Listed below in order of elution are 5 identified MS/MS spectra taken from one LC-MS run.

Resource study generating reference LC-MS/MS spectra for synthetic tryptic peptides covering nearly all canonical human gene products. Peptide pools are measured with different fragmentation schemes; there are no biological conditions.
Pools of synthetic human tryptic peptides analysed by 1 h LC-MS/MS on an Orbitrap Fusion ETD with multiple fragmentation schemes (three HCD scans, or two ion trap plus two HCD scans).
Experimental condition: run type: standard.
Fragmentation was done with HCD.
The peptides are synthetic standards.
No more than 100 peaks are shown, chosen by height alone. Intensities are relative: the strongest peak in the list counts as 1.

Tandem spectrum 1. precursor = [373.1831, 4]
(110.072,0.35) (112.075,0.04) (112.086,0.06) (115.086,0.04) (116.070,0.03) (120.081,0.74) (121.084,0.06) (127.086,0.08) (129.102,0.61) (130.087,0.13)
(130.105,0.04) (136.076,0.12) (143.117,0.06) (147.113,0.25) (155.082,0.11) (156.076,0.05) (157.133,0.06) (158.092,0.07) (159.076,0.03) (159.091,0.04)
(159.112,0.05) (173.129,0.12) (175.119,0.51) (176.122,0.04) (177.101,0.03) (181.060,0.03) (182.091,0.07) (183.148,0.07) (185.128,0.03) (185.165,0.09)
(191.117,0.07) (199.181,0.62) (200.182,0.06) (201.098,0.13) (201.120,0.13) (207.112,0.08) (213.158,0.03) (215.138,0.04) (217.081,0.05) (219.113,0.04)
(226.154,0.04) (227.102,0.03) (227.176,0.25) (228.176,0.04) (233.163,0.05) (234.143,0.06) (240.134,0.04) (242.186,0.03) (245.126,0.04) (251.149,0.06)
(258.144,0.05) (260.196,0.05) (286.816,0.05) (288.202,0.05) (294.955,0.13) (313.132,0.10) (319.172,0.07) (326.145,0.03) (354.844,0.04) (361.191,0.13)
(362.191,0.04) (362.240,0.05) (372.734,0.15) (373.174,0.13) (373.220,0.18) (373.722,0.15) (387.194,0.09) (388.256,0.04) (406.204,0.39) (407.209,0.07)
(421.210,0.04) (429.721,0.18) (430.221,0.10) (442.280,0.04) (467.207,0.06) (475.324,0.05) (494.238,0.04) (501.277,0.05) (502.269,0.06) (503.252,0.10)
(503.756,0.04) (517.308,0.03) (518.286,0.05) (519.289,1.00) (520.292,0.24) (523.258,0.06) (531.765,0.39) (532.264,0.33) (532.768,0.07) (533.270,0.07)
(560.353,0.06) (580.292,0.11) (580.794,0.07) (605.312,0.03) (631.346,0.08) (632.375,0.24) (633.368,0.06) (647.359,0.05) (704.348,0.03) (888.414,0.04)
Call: QAMPGFHARFGDR (very high)
Mods: none; Chemical formula: C65H96N22O17S; Precursor error: -0.8 ppm; Cleavages seen: 7 of 12; Precursor neutral mass: 1488.703 Da
Fragment ions: 110.072 imm. H; 112.086 imm. R-NH3; 120.081 imm. F; 121.084 imm. F isotope; 158.092 y1-NH3; 175.119 y1; 176.122 y1 isotope; 182.091 b2-H2O; 286.816 y7³⁺; 313.132 b3-H2O; 354.844 y9³⁺; 361.191 y6²⁺; 387.194 y10³⁺; 421.210 y7-NH3²⁺; 429.721 y7²⁺; 430.221 y7²⁺ isotope; 467.207 b5-H2O; 494.238 y4; 503.252 y8²⁺; 503.756 y8²⁺ isotope; 523.258 y9-NH3²⁺; 531.765 y9²⁺; 532.264 y9²⁺ isotope; 532.768 y9²⁺ 2nd isotope; 533.270 y9²⁺ 3rd isotope; 580.292 y10²⁺; 580.794 y10²⁺ isotope; 704.348 y6-NH3

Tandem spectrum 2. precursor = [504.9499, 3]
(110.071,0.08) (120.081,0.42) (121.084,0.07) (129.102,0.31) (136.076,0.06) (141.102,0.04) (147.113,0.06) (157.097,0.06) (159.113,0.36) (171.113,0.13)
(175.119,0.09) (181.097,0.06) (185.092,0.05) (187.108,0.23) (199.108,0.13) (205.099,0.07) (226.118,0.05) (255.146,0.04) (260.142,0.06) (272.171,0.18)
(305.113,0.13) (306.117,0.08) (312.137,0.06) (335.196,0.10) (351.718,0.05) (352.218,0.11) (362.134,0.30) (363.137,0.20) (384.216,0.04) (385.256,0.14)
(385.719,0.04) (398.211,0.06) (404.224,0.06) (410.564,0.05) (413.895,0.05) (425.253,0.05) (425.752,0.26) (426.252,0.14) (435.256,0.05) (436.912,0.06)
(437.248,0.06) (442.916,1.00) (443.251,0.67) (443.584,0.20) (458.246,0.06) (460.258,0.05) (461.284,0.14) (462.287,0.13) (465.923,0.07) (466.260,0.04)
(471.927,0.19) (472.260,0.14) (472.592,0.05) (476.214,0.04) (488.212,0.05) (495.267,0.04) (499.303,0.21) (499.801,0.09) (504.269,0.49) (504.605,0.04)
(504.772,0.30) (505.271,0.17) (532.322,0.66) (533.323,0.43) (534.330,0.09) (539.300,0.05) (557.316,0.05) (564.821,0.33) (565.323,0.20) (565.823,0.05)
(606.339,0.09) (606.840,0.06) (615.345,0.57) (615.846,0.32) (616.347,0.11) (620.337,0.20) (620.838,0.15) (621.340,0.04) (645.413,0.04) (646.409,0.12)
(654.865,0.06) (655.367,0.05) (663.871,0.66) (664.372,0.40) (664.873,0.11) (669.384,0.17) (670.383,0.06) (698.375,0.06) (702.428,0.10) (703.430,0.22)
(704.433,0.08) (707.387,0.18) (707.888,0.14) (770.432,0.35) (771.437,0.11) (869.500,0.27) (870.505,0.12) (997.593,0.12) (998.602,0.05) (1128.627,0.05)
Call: VSPTMKVTHFLPR (very high)
Mods: none; Chemical formula: C69H113N19O17S; Precursor error: -0.3 ppm; Cleavages seen: 12 of 12; Precursor neutral mass: 1511.828 Da
Fragment ions: 110.071 imm. H; 120.081 imm. F; 121.084 imm. F isotope; 157.097 internal-SP-CO; 159.113 a2; 171.113 internal-PT-CO; 175.119 y1; 181.097 internal-PT-H2O; 185.092 internal-SP; 187.108 b2; 199.108 internal-PT; 255.146 y2-NH3; 260.142 internal-MK; 272.171 y2; 335.196 y5²⁺; 385.256 y3; 385.719 y6²⁺; 410.564 y10³⁺; 435.256 y7²⁺; 442.916 y11³⁺; 443.251 y11³⁺ isotope; 443.584 y11³⁺ 2nd isotope; 458.246 internal-PTMK; 460.258 internal-TMKV; 471.927 y12³⁺; 472.260 y12³⁺ isotope; 472.592 y12³⁺ 2nd isotope; 499.303 y8²⁺; 499.801 y8²⁺ isotope; 532.322 y4; 533.323 y4 isotope; 534.330 y4 2nd isotope; 564.821 y9²⁺; 565.323 y9²⁺ isotope; 565.823 y9²⁺ 2nd isotope; 606.339 y10-H2O²⁺; 606.840 y10-H2O²⁺ isotope; 615.345 y10²⁺; 615.846 y10²⁺ isotope; 616.347 y10²⁺ 2nd isotope; 654.865 y11-H2O²⁺; 655.367 y11-H2O²⁺ isotope; 663.871 y11²⁺; 664.372 y11²⁺ isotope; 664.873 y11²⁺ 2nd isotope; 669.384 y5; 670.383 y5 isotope; 707.387 y12²⁺; 707.888 y12²⁺ isotope; 770.432 y6; 771.437 y6 isotope; 869.500 y7; 870.505 y7 isotope; 997.593 y8; 998.602 y8 isotope; 1128.627 y9

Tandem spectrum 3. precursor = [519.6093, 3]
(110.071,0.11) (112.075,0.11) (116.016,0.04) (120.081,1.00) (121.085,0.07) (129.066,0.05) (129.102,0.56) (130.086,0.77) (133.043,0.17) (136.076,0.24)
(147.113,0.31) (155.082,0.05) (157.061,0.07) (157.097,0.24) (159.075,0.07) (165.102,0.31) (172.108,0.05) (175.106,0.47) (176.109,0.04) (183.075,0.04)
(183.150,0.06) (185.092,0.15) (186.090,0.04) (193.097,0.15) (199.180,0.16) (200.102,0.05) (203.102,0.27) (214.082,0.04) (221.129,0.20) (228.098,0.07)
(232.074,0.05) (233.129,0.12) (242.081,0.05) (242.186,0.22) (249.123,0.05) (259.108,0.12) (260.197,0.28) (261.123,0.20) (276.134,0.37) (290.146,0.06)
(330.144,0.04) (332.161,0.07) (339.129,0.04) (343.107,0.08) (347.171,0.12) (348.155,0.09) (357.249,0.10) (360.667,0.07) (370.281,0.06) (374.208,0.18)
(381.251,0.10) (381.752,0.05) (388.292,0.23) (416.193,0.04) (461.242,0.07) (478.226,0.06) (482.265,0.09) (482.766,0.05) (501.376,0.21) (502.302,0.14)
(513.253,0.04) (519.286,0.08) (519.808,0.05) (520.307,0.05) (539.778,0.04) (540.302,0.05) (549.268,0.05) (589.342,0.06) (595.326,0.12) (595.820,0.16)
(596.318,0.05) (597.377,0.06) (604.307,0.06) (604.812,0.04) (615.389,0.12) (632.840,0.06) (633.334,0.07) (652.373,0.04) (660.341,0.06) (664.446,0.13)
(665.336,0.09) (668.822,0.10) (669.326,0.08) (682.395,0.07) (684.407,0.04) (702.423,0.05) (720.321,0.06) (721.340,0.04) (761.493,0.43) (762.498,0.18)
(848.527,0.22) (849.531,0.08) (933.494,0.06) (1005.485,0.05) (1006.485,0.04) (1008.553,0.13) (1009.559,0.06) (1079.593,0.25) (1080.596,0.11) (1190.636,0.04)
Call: TTFQAC[+57.0215]SPYLKLK (very high)
Mods: carbamidomethylation on C6; Chemical formula: C71H113N17O20S; Precursor error: -0.5 ppm; Cleavages seen: 10 of 12; Precursor neutral mass: 1555.806 Da
Fragment ions: 120.081 imm. F; 121.085 imm. F isotope; 129.102 y1-H2O; 130.086 y1-NH3; 133.043 imm. C(cam); 136.076 imm. Y; 147.113 y1; 172.108 internal-QA-CO; 175.106 a2; 176.109 a2 isotope; 185.092 b2-H2O; 200.102 internal-QA; 203.102 b2; 221.129 internal-TF-CO; 232.074 internal-AC[+57.0215]; 233.129 internal-PY-CO; 242.186 y2-H2O; 249.123 internal-TF; 260.197 y2; 261.123 internal-PY; 276.134 internal-FQ; 330.144 internal-SPY-H2O; 332.161 b3-H2O; 347.171 internal-FQA; 348.155 internal-SPY; 370.281 y3-H2O; 374.208 internal-PYL; 381.251 y6²⁺; 381.752 y6²⁺ isotope; 388.292 y3; 461.242 internal-SPYL; 478.226 b4; 501.376 y4; 502.302 internal-PYLK; 540.302 y9²⁺; 549.268 b5; 595.326 y10-H2O²⁺; 595.820 y10-NH3²⁺; 596.318 y10-NH3²⁺ isotope; 615.389 internal-PYLKL; 664.446 y5; 761.493 y6; 762.498 y6 isotope; 848.527 y7; 849.531 y7 isotope; 1008.553 y8; 1009.559 y8 isotope; 1079.593 y9; 1080.596 y9 isotope; 1190.636 y10-NH3

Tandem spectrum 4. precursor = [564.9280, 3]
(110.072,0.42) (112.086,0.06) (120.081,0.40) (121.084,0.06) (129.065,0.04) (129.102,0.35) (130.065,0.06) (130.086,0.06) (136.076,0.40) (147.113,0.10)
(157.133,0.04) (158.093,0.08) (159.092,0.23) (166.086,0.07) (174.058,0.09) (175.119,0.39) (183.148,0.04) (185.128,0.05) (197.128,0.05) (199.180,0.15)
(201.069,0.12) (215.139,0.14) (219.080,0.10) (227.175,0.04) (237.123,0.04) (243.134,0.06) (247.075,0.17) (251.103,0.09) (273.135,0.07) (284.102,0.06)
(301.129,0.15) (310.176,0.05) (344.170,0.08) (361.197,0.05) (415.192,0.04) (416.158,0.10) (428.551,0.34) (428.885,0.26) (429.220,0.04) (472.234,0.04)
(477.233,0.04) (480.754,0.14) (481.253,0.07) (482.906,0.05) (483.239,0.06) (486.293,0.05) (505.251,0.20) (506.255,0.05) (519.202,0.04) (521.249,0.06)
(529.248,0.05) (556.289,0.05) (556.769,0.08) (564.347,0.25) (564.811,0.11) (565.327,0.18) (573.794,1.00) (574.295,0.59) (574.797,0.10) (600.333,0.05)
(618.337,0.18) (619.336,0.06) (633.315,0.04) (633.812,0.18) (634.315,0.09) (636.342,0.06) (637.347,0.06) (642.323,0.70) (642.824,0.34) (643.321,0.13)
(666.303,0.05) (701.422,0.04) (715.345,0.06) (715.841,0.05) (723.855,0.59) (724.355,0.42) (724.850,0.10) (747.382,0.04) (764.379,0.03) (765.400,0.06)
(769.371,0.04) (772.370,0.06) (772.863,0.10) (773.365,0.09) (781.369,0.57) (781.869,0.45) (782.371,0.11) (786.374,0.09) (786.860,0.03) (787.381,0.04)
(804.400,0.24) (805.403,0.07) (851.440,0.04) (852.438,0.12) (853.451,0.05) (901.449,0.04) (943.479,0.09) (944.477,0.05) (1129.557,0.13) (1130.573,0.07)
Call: MDYHWRGELGSWR (very high)
Mods: none; Chemical formula: C76H105N23O20S; Precursor error: -0.3 ppm; Cleavages seen: 11 of 12; Precursor neutral mass: 1691.762 Da
Fragment ions: 110.072 imm. H; 112.086 imm. R-NH3; 136.076 imm. Y; 158.093 y1-NH3; 159.092 imm. W; 175.119 y1; 215.139 internal-EL-CO; 219.080 a2; 243.134 internal-EL; 247.075 b2; 273.135 internal-YH-CO; 301.129 internal-YH; 344.170 y2-NH3; 361.197 y2; 416.158 internal-DYH; 428.551 y10³⁺; 428.885 y10³⁺ isotope; 429.220 y10³⁺ 2nd isotope; 480.754 y8²⁺; 481.253 y8²⁺ isotope; 482.906 y11³⁺; 483.239 y11³⁺ isotope; 505.251 y4; 506.255 y4 isotope; 521.249 y12³⁺; 529.248 internal-WRGE; 573.794 y9²⁺; 574.295 y9²⁺ isotope; 574.797 y9²⁺ 2nd isotope; 618.337 y5; 619.336 y5 isotope; 633.315 y10-H2O²⁺; 633.812 y10-NH3²⁺; 634.315 y10-NH3²⁺ isotope; 642.323 y10²⁺; 642.824 y10²⁺ isotope; 643.321 y10²⁺ 2nd isotope; 715.345 y11-NH3²⁺; 715.841 y11-NH3²⁺ isotope; 723.855 y11²⁺; 724.355 y11²⁺ isotope; 724.850 y11²⁺ 2nd isotope; 747.382 y6; 772.370 y12-H2O²⁺; 781.369 y12²⁺; 781.869 y12²⁺ isotope; 782.371 y12²⁺ 2nd isotope; 804.400 y7; 805.403 y7 isotope; 943.479 y8-NH3; 944.477 y8-NH3 isotope; 1129.557 y9-NH3

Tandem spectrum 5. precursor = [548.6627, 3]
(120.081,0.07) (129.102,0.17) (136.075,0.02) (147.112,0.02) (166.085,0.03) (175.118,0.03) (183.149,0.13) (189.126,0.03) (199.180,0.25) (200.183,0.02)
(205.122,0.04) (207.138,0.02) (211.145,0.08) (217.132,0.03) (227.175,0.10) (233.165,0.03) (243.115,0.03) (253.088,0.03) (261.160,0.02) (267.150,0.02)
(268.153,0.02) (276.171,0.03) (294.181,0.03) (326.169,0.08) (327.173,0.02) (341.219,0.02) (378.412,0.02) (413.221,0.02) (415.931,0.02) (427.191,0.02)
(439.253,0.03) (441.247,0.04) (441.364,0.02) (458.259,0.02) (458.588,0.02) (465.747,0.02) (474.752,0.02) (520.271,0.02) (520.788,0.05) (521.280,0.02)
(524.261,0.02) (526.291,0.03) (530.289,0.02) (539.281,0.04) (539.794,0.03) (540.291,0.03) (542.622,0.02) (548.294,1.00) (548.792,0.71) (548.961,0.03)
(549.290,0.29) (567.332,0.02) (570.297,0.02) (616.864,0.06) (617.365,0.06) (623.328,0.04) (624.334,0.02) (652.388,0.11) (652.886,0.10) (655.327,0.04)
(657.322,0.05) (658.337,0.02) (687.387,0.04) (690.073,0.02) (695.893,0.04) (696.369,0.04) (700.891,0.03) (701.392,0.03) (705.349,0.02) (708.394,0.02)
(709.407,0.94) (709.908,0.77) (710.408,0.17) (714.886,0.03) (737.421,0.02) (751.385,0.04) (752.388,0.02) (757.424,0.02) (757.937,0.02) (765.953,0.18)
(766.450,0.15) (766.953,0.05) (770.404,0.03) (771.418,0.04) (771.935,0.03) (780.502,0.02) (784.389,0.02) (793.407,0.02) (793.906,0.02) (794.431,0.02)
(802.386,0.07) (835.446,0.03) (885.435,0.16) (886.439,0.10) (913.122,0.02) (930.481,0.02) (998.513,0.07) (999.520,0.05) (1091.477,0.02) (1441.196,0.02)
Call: LLNAVRIIQVYWR (very high)
Mods: none; Chemical formula: C78H126N22O17; Precursor error: -0.5 ppm; Cleavages seen: 10 of 12; Precursor neutral mass: 1642.966 Da
Fragment ions: 136.075 imm. Y; 175.118 y1; 199.180 a2; 200.183 a2 isotope; 227.175 b2; 341.219 b3; 524.261 y3; 567.332 y8²⁺; 616.864 y9²⁺; 617.365 y9²⁺ isotope; 623.328 y4; 624.334 y4 isotope; 652.388 y10²⁺; 652.886 y10²⁺ isotope; 700.891 y11-NH3²⁺; 701.392 y11-NH3²⁺ isotope; 709.407 y11²⁺; 709.908 y11²⁺ isotope; 710.408 y11²⁺ 2nd isotope; 751.385 y5; 752.388 y5 isotope; 757.424 y12-NH3²⁺; 765.953 y12²⁺; 766.450 y12²⁺ isotope; 766.953 y12²⁺ 2nd isotope; 780.502 b7